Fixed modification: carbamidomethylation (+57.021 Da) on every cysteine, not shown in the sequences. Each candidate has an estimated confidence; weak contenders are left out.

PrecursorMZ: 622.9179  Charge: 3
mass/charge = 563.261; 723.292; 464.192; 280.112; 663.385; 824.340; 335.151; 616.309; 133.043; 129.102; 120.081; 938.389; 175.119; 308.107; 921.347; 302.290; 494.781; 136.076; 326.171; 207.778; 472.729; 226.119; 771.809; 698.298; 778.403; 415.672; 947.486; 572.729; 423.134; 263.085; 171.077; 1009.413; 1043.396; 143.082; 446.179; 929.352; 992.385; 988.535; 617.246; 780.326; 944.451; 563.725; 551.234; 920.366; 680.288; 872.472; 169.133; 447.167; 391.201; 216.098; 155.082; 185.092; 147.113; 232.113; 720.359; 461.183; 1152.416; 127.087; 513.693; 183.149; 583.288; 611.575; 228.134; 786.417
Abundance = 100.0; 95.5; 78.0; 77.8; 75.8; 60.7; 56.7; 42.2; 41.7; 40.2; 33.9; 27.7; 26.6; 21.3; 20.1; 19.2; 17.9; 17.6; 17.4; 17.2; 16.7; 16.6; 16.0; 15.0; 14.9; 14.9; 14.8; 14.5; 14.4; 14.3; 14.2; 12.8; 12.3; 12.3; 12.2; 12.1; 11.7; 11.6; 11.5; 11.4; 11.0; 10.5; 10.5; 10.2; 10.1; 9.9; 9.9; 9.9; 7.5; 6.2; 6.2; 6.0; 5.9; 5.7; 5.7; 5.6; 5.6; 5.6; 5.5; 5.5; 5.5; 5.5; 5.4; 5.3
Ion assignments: 175.119 = y1 +R | 335.151 = y2 +C | 464.192 = y3 +E | 563.261 = y4 +V | 723.292 = y5 +C | 824.340 = y6 +T | 938.389 = y7 +N | 1009.413 = y8 +A | 780.326 = y12^2+ | 308.107 = b2 +CF | 423.134 = b3 +D | 551.234 = b4 +K | 698.298 = b5 +F | 572.729 = b9^2+ | 446.179 = y3-H2O | 447.167 = y3-NH3 | 920.366 = y7-H2O | 461.183 = y7-NH3^2+ | 992.385 = y8-NH3 | 1152.416 = y9-NH3 | 771.809 = y12-NH3^2+ | 680.288 = b5-H2O | 513.693 = b8-NH3^2+ | 563.725 = b9-H2O^2+ | 133.043 = a1 | 280.112 = a2 | 617.246 = p-NH3^3+ | 216.098 = NT internal | 391.201 = FDK internal | 120.081 = imm. F
Proposed sequence: CFDKFCANTCVECR
Confidence in the match: 99%
Chemical formula: C75H115N23O25S4
Intensity explained: 61%
Backbone bonds with an ion: 12 of 13
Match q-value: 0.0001
Source protein: Four and a half LIM domains protein 1 (FHL1, Q13642)
Protein positions: 31-44
Protein's organism: Homo sapiens
Order not fixed by the main ion series: C1-F2

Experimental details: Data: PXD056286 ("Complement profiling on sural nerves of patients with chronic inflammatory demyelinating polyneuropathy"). Taxonomy: Homo sapiens. Sample details: material: sural nerve. enzyme=trypsin. Acquisition details: instrument Q Exactive HF, fragmentation HCD.